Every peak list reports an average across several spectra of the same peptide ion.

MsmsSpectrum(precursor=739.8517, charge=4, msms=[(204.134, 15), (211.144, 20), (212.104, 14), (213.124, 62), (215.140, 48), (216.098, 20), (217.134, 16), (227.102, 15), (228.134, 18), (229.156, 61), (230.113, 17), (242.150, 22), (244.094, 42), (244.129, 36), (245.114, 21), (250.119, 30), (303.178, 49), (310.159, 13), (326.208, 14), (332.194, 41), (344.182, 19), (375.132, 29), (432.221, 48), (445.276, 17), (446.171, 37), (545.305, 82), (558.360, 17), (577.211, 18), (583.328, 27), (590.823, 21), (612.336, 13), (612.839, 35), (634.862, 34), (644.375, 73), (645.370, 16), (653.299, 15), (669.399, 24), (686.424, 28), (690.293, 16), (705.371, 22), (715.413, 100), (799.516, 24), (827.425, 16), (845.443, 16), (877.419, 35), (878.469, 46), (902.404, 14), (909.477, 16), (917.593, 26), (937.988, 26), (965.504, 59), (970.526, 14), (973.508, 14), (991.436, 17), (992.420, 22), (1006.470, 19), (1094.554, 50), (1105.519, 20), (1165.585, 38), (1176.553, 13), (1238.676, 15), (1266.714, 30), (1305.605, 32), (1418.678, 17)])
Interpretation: NEMAMLGTALNNMSAELAESYAVLEQR [0.99]
Mods: none | Chemical formula: C123H202N34O44S3 | Theoretical neutral mass: 2955.3776 Da | Backbone bonds with an ion: 14 of 26 | From protein: Nitrate/nitrite sensor protein NarX (narX, P0AFA2) | Organism: Escherichia coli | Stretches of unproven order: N1-E2, G7-L17, Q26-R27
Peak annotations: internal-GTA-H2O (212.104); a2 (216.098); internal-LN (228.134); internal-GTA (230.113); b2 (244.094); y2 (303.178); b3 (375.132); y3 (432.221); b4 (446.171); y4 (545.305); b5 (577.211); y5 (644.375); y5 isotope (645.370); b6 (690.293); y6 (715.413); y7 (878.469); y8 (965.504); y9 (1094.554); y10 (1165.585)

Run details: The sample analysed here came from Escherichia coli. Fragmentation was carried out by HCD.